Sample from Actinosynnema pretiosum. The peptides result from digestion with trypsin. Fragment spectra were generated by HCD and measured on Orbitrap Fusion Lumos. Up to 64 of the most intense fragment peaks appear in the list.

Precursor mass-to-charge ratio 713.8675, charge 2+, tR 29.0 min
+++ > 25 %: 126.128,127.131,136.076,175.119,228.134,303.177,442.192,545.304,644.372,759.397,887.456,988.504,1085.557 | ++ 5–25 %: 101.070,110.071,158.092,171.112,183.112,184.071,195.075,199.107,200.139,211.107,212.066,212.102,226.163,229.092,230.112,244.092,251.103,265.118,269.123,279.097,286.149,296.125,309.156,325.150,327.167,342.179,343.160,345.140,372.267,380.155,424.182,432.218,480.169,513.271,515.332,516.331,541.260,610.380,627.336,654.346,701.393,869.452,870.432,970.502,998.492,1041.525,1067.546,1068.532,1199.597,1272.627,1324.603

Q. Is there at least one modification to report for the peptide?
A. No, none.

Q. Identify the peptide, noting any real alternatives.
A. INNPTQDVLEQR - secure, 99%

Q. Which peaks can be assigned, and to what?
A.
101.070 Imm-Q
158.092 y1-NH3
171.112 PT-CO internal
175.119 y1
199.107 PT internal
200.139 a2
211.107 b2-NH3
212.102 NP internal
228.134 b2
229.092 NN internal
230.112 TQ internal
244.092 QD internal
286.149 y2-NH3
303.177 y2
309.156 PTQ-H2O internal
325.150 b3-NH3
327.167 PTQ internal
342.179 b3
343.160 QDV internal
345.140 TQD internal
432.218 y3
442.192 PTQD internal
541.260 PTQDV internal
545.304 y4
644.372 y5
654.346 PTQDVL internal
759.397 y6
869.452 y7-H2O
870.432 y7-NH3
887.456 y7
970.502 y8-H2O
988.504 y8
1067.546 y9-H2O
1068.532 y9-NH3
1085.557 y9
1199.597 y10

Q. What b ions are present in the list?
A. b2 and b3.

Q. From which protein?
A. Bifunctional o-acetylhomoserine/o-acetylserine sulfhydrylase (KCV87_24695, A0AA45L3L4), residues 57 to 68.

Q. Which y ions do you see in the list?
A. y1, y2, y3, y4, y5, y6, y7, y8, y9 and y10.

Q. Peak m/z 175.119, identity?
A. What appears at m/z 175.119 is y1, namely the last residue (R), charge 1+.